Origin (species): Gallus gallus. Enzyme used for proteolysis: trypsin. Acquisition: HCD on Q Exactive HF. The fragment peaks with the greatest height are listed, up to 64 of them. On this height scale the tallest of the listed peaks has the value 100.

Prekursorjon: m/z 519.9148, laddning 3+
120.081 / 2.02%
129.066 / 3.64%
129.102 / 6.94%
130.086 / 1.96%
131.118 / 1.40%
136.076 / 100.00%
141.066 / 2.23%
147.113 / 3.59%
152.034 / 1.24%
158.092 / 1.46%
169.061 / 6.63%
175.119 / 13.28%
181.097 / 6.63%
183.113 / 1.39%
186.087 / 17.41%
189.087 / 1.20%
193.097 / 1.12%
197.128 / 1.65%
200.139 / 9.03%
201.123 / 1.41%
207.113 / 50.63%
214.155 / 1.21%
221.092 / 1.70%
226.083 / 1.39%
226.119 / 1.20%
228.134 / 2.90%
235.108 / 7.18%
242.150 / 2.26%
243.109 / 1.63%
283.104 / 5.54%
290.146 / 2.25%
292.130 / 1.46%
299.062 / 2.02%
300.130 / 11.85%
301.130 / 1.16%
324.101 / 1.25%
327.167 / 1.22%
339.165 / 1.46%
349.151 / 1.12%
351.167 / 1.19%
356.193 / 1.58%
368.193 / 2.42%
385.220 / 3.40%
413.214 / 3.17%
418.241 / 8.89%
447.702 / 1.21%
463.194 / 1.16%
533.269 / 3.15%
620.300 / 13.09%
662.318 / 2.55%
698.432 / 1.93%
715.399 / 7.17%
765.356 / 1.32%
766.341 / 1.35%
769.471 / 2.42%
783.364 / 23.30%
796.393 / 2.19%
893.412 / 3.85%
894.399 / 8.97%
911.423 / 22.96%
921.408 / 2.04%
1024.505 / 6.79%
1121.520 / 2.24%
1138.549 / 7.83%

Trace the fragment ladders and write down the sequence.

The precursor is at m/z 519.9148, its charge is 3+, and its neutral mass is 1556.723 Da.

With water plus a proton (19.018) as the starting point, the y ladder from the C-terminus reads:
y1 175.119: +156.101 = R
y2 290.146: +115.027 = D
y3 418.241: +128.095 = K
y4 533.269: +115.028 = D
y5 620.300: +87.031 = S
y6 783.364: +163.064 = Y
y7 911.423: +128.059 = Q
y8 1024.505: +113.082 = L/I
y9 1138.549: +114.044 = N
Last y -> MH+ (whole peptide): 419.18 = an unassigned stretch

b-ion ladder, read starting at the N-terminus, from a single proton (1.007):
b2 235.108: +234.101 = perhaps A + Y, or F + S, or H + P (order unknown)
b3 292.130: +57.022 = G

From b 292.130, y 1138.549 and the neutral mass: 128.06 = Q

Together the steps give [gap 234.101]GQNLQYSDKDR, with each open stretch written as its mass. Each L may be isoleucine.

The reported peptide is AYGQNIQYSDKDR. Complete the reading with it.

The gap of 234.101 is AY, calculated 234.100.
Its calculated mass is 1556.722 Da, and the precursor gives 1556.723.

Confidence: 99%
Annotated peaks: 136.076 immonium Y | 158.092 y1-17 | 175.119 y1 | 186.087 int(GQ) | 193.097 int(YG-28) | 200.139 int(NI-28) | 207.113 a2 | 214.155 int(IQ-28) | 221.092 int(YG) | 228.134 int(NI) | 235.108 b2 | 242.150 int(IQ) | 243.109 int(QN) | 290.146 y2 | 292.130 b3 | 300.130 int(GQN) | 349.151 int(YGQ) | 356.193 int(QNI) | 413.214 int(GQNI) | 418.241 y3 | 447.702 y7-17(2+) | 463.194 int(YGQN) | 533.269 y4 | 620.300 y5 | 662.318 y11(2+) | 765.356 y6-18 | 766.341 y6-17 | 783.364 y6 | 893.412 y7-18 | 894.399 y7-17 | 911.423 y7 | 921.408 b8-17 | 1024.505 y8 | 1121.520 y9-17 | 1138.549 y9